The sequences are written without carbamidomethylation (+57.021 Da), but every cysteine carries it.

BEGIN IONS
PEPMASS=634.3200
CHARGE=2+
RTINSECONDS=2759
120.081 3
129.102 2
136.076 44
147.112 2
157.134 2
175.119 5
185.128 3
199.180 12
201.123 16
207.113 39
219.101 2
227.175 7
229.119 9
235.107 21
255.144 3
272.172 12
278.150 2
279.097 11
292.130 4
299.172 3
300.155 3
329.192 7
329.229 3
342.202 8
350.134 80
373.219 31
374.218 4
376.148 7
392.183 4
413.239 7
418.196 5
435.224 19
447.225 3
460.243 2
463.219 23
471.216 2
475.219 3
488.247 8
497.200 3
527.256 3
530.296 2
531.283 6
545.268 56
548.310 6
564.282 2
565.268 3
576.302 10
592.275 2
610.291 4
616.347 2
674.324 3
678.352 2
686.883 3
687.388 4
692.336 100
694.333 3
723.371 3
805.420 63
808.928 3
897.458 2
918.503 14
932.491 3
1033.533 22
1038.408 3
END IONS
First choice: AYDILFGDTPR
P(correct): 0.99
Formula: C58H86N14O18 | Neutral mass: 1266.625 Da | Residues whose order the peaks leave open: A1-Y2
Annotated peaks:
mz,ion
692.336,y6+
350.134,b3+
805.420,y7+
545.268,y5+
136.076,Imm-Y
207.113,a2+
373.219,y3+
463.219,b4+
1033.533,y9+
235.107,b2+
435.224,a4+
201.123,internal-DI-CO
918.503,y8+
272.172,y2+
199.180,internal-IL-CO
279.097,internal-YD
576.302,b5+
229.119,internal-DI
342.202,internal-DIL
488.247,y4+
227.175,internal-IL
548.310,a5+
175.119,y1+
392.183,internal-YDI
674.324,y6-H2O+
255.144,y2-NH3+
120.081,Imm-F
723.371,b6+
527.256,y5-H2O+
471.216,y4-NH3+

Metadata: This sample is of Homo sapiens origin. Proteolysis was carried out with trypsin. For these spectra the fragmentation method was HCD.